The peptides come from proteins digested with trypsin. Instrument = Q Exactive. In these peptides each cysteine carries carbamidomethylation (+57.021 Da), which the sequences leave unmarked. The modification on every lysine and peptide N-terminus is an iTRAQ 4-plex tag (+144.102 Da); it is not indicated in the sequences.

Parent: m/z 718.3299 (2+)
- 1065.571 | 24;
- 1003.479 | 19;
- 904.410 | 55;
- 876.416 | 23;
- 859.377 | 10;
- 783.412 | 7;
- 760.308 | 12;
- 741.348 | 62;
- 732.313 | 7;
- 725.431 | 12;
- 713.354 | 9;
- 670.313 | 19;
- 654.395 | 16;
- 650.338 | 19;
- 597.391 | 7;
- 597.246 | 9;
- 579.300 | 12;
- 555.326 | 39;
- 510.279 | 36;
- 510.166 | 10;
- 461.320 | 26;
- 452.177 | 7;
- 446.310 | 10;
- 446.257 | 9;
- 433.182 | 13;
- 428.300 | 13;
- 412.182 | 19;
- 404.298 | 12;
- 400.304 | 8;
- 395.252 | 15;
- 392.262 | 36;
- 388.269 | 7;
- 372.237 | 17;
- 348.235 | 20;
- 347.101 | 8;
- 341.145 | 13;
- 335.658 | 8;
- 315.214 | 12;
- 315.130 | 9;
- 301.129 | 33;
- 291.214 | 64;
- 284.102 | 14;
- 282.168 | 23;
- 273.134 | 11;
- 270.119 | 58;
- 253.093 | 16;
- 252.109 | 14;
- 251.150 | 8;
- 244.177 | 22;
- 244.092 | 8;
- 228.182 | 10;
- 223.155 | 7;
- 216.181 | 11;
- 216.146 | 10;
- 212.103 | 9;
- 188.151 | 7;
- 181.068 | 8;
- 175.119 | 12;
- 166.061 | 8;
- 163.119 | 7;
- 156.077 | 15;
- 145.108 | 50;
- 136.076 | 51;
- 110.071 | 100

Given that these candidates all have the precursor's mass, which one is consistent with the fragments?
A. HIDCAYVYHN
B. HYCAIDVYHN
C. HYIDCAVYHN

The answer is A. Ion types: b and y; matched: 9 for A, 5 for B and 5 for C.

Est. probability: 0.99
Annotated peaks:
110.07: imm H
136.08: imm Y
145.11: whole tag
252.11: y2-H2O
253.09: y2-NH3
270.12: y2
282.17: b1
347.10: int. DCA
395.25: b2
433.18: y3
510.17: int. DCAY
510.28: b3
670.31: b4
713.35: a5
741.35: b5
876.42: a6
904.41: b6
1003.48: b7